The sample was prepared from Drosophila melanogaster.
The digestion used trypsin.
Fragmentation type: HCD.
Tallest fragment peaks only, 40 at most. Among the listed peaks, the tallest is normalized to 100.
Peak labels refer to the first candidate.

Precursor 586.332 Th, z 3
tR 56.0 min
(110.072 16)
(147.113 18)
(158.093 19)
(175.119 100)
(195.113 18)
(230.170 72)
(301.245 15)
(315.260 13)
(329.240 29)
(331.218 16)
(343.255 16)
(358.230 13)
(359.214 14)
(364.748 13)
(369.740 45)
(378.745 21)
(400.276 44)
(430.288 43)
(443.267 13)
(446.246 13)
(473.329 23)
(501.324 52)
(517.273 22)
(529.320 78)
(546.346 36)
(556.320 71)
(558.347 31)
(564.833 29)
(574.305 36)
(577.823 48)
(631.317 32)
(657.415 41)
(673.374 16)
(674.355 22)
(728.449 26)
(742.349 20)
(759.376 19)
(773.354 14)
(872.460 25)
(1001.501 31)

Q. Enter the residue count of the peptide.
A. A total of 13 residues.

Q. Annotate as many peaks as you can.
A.
  175.119 y1
  517.273 y4
  631.317 y5
  759.376 y6
  872.460 y7
  1001.501 y8
  657.415 b4
  378.745 b5++
  443.267 b6++
  158.093 y1-NH3
  742.349 y6-NH3
  369.740 b5-H2O++
  558.347 internal-AEK(+229.16)
  230.170 cleaved tag

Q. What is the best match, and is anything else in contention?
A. VAEK(+229.16)VELQNLNDR (confident, 99%)

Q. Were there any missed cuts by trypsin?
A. 1, C-terminal to K4.

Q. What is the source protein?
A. Lamin Dm0 (Lam, P08928), residues 52 to 64.

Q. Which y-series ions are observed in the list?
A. y1, y4, y5, y6, y7 and y8.

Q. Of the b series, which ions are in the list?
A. b4, b5 and b6.